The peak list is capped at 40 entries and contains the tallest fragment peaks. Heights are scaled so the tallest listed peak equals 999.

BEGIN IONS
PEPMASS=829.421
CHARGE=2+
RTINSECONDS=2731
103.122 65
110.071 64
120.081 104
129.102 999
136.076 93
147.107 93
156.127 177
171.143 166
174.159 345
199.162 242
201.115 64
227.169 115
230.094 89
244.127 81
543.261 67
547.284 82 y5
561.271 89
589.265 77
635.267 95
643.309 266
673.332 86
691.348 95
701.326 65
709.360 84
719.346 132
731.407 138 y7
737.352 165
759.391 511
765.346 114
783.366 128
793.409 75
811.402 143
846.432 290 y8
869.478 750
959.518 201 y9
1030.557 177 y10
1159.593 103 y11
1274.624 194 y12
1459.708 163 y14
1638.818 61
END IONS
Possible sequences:
- VVGQDEAIDAISDAVR 0.99
Modified residues: none; Molecular formula: C69H116N20O27; Theoretical neutral mass: 1656.8319 Da; Share of listed intensity explained: 19%; Cleavages seen: 8 of 15

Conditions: The protease used was trypsin.